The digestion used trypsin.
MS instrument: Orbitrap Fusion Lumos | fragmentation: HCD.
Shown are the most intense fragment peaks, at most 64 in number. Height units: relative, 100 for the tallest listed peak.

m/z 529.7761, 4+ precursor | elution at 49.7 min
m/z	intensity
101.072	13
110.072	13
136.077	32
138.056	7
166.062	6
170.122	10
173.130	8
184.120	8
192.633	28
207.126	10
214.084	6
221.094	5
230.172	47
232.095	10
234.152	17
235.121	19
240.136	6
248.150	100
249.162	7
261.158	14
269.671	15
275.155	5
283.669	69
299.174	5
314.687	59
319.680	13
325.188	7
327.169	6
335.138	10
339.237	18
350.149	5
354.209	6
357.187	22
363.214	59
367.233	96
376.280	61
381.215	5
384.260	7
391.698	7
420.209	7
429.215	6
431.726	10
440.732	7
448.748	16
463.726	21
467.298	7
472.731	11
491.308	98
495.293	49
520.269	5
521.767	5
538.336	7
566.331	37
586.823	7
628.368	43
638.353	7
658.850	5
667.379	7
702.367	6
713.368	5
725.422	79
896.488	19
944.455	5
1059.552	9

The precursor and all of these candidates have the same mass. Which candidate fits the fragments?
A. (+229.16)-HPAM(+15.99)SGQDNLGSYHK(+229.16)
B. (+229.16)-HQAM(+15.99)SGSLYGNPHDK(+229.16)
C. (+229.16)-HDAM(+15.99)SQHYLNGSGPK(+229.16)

It's B: (+229.16)-HQAM(+15.99)SGSLYGNPHDK(+229.16).

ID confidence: high, 99%
Peak assignments: 101.072 [imm. Q], 110.072 [imm. H], 136.077 [imm. Y], 184.120 [b1++], 207.126 [int(PH-CO)], 214.084 [int(SGS-H2O)], 221.094 [int(YG)], 230.172 [whole tag], 232.095 [int(SGS)], 235.121 [int(PH)], 248.150 [b2++], 275.155 [b3-NH3++], 283.669 [b3++], 314.687 [y3++], 335.138 [int(YGN)], 339.237 [a1+], 350.149 [int(PHD)], 354.209 [y4-H2O++], 357.187 [b4++], 363.214 [y4++], 367.233 [b1+], 376.280 [y1+], 391.698 [b5-H2O++], 420.209 [b6-H2O++], 429.215 [b6++], 448.748 [y6++], 463.726 [b7-H2O++], 467.298 [a2+], 472.731 [b7++], 491.308 [y2+], 495.293 [b2+], 520.269 [b8-H2O++], 521.767 [y7-NH3++], 538.336 [a3+], 566.331 [b3+], 586.823 [y8++], 628.368 [y3+], 658.850 [y10++], 702.367 [y11++], 713.368 [b4+], 725.422 [y4+], 896.488 [y6+], 944.455 [b7+], 1059.552 [y7+]